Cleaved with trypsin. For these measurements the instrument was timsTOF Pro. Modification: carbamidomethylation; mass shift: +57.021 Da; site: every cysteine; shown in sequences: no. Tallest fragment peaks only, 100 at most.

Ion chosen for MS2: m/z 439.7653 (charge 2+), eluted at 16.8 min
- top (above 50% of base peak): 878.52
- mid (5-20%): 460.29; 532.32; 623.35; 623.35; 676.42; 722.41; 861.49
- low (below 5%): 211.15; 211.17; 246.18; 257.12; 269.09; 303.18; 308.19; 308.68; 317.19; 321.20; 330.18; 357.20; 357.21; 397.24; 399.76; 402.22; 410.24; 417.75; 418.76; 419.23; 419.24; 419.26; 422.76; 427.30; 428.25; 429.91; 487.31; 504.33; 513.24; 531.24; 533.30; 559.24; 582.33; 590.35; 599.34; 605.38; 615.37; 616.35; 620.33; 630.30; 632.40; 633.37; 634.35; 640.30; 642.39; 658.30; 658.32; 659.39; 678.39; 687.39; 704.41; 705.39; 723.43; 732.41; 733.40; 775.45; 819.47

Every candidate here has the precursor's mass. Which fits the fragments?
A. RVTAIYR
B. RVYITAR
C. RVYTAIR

Selected: B, RVYITAR.

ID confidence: 99%
Peak identities: 878.52 (precursor); 676.42 (a6); 460.29 (y4); 722.41 (y6); 623.35 (y5); 532.32 (b4); 633.37 (b5); 615.37 (b5-H2O); 704.41 (b6); 616.35 (b5-NH3); 705.39 (y6-NH3); 419.24 (b3); 330.18 (y3-NH3); 317.19 (b5^2+); 303.18 (y5-H2O^2+); 402.22 (b3-NH3)